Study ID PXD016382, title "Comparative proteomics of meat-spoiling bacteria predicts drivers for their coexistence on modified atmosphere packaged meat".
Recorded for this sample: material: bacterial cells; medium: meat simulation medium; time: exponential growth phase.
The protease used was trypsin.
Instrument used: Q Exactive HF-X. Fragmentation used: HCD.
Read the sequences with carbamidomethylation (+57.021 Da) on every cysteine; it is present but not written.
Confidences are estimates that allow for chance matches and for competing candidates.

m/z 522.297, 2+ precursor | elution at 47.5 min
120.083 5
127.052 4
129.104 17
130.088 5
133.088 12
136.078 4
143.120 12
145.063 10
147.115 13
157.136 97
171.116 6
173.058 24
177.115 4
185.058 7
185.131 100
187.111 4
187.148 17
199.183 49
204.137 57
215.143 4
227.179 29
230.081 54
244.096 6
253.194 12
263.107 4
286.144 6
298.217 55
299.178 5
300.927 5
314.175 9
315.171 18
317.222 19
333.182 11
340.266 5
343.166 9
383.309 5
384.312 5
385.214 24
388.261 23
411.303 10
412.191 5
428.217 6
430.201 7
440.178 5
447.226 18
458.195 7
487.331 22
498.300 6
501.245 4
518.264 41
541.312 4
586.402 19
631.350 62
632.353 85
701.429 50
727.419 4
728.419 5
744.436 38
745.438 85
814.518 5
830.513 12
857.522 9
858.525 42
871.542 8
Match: DGGLDVVAIGK
Conf.: 99%
Competing matches: nothing close
PTMs: none | Elemental formula: C45H78N12O16 | Calculated mass: 1042.5659 Da | Explained intensity: 31% | Bonds covered: 9 of 10 | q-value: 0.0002 | Protein match: Phosphopentomutase (deoB, A0A1D2KBN2) | Protein's organism: Brochothrix thermosphacta | Neutral mass: 1042.579 Da
Ions assigned: 204.137 [y2], 230.081 [b3], 701.429 [y7], 173.058 [b2], 385.214 [int. GLDV], 388.261 [y4], 487.331 [y5], 317.222 [y3], 586.402 [y6], 315.171 [a4], 129.104 [y1-18], 147.115 [y1], 145.063 [a2], 343.166 [b4], 314.175 [int. DVV], 871.542 [y9], 430.201 [a5], 458.195 [b5], 286.144 [int. GLD], 814.518 [y8], 130.088 [y1-17], 187.111 [y2-17]
Probably co-isolated: ALIILANEGK (2+, m/z 521.33): 185.131 [b2], 298.217 [b3], 333.182 [y3], 411.303 [b4], 447.226 [y4], 518.264 [y5], 631.350 [y6], 744.436 [y7], 857.522 [y8]